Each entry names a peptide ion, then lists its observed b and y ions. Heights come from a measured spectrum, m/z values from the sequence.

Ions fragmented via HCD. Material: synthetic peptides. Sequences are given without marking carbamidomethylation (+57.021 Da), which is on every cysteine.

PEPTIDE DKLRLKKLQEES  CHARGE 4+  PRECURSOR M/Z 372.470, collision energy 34
106.050 100 y1
244.129 10 b2
252.169 4 b6+++
257.161 7 b4++
294.868 3 b7+++
313.703 2 b5++
332.562 6 b8+++
357.213 6 b3
375.249 11 b9+++
377.750 5 b6++
418.263 17 b10+++
441.798 10 b7++
461.277 5 b11+++
498.340 6 b8++
513.314 7 b4
562.369 7 b9++
626.398 3 b5
626.890 4 b10++
754.493 6 b6
882.588 2 b7

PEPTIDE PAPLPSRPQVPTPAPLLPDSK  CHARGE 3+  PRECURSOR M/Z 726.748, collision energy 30
147.113 3 y1
169.097 22 b2
234.145 11 y2
266.150 5 b3
379.234 6 b4
385.226 9 y7++
446.225 21 y4
469.271 8 y9++
559.309 4 y5
568.322 7 y11++
621.354 5 b12++
672.393 1 y6
705.399 2 b14++
769.445 14 y7
810.467 2 b16++
851.978 10 y16++
900.504 100 y17++
937.535 13 y9
957.046 9 y18++
1005.573 44 y19++
1041.091 5 y20++
1043.600 2 b10
1135.636 6 y11
1241.700 6 b12
1459.816 2 y14

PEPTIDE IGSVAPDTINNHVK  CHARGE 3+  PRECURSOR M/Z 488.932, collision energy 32
147.113 21 y1
171.113 35 b2
246.181 9 y2
258.145 14 b3
357.213 2 b4
362.709 3 y6++
383.240 9 y3
413.233 4 y7++
428.250 5 b5
470.746 4 y8++
497.283 9 y4
519.272 100 y9++
554.791 40 y10++
611.326 38 y5
640.330 2 b7
676.352 3 y13++
724.410 15 y6
825.458 27 y7
940.485 26 y8
1037.537 93 y9
1108.575 14 y10

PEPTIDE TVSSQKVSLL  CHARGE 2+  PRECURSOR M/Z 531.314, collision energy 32
132.102 24 y1
201.123 100 b2
245.186 13 y2
288.155 10 b3
332.218 2 y3
375.187 1 b4
409.224 1 b8++
503.246 3 b5
559.381 20 y5
631.341 7 b6
687.440 9 y6
730.409 51 b7
774.472 11 y7
817.441 16 b8
861.504 69 y8
930.525 4 b9
960.572 1 y9

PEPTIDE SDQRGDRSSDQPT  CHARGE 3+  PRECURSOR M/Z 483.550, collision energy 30
120.066 1 y1
203.066 1 b2
217.118 31 y2
408.191 2 b7++
451.707 16 b8++
495.223 1 b9++
552.737 100 b10++
616.766 84 b11++
659.274 3 b6

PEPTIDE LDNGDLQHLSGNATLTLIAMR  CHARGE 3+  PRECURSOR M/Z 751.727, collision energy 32
175.119 75 y1
229.118 41 b2
490.281 46 y4
603.365 37 y5
704.412 100 y6
817.496 37 y7
918.544 31 y8
1070.544 16 y20++
1160.646 22 y11
1247.678 19 y12
1264.592 14 b12
1360.762 21 y13

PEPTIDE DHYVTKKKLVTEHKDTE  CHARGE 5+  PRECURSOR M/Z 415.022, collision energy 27
148.060 100 y1
249.108 11 y2
253.093 84 b2
315.148 10 y5++
334.191 32 b8+++
371.885 43 b9+++
400.547 9 y10+++
404.908 25 b10+++
416.156 73 b3
430.193 49 y7++
438.591 14 b11+++
443.245 13 y11+++
479.727 40 y8++
481.605 15 b12+++
485.944 26 y12+++
492.230 25 y4
500.782 38 b8++
515.225 13 b4
519.626 91 y13+++
536.269 24 y9++
608.332 14 b15+++
629.289 16 y5
664.364 13 y11++

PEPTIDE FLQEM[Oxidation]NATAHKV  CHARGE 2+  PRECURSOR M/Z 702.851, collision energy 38
246.181 84 y2
261.160 52 b2
383.240 100 y3
389.218 22 b3
444.224 8 y8++
454.277 38 y4
555.325 33 y5
626.362 25 y6
740.405 33 y7
887.440 21 y8
1016.483 29 y9
1144.542 14 y10

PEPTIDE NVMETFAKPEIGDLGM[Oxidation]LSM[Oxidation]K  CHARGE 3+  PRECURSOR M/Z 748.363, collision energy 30
147.113 65 y1
214.119 100 b2
345.159 58 b3
381.180 21 y3
474.202 32 b4
613.294 37 y11++
661.820 49 y12++
698.321 36 y6
716.842 24 b13++
725.868 71 y13++
761.386 31 y14++
885.444 58 y16++
949.966 51 y17++
1015.486 62 y18++
1322.633 51 y12

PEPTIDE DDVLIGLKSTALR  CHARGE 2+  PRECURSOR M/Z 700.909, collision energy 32
175.119 7 y1
231.061 11 b2
288.203 1 y2
330.130 83 b3
338.211 1 y6++
359.240 1 y3
394.753 1 y7++
423.264 9 y8++
443.214 36 b4
460.288 3 y4
479.806 23 y9++
536.348 19 y10++
547.320 18 y5
556.298 3 b5
585.882 15 y11++
613.319 5 b6
643.396 4 y12++
675.415 22 y6
726.403 2 b7
788.499 12 y7
845.520 100 y8
958.604 46 y9
1071.688 15 y10
1170.757 1 y11

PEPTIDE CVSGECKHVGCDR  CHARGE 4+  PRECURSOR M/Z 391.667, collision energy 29
175.119 18 y1
344.488 20 y8+++
372.164 11 b10+++
372.166 11 y6++
406.510 20 y10+++
435.521 100 y11+++
450.177 9 y3
468.543 9 y12+++
507.198 49 y4
516.229 24 y8++
580.750 8 y9++
606.266 15 y5
609.261 26 y10++
652.777 29 y11++
743.325 8 y6

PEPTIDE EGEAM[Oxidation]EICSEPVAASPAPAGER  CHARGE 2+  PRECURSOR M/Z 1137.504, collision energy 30
175.119 6 y1
361.183 7 y3
387.151 3 b4
529.273 33 y5
534.186 9 b5
600.310 4 y6
663.229 14 b6
697.363 56 y7
776.313 15 b7
784.395 48 y8
855.432 27 y9
926.469 36 y10
936.344 4 b8
1025.537 2 y11
1122.590 100 y12
1152.418 8 b10
1251.633 14 y13
1338.665 25 y14
1498.695 50 y15
1611.780 14 y16
1740.822 8 y17

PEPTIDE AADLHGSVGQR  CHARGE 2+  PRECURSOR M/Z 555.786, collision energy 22
258.108 23 b3
360.199 13 y3
370.694 72 y7++
371.193 31 b4
427.236 89 y8++
484.749 39 y9++
508.251 69 b5
546.299 24 y5
565.273 15 b6
603.321 100 y6
740.380 64 y7
751.373 15 b8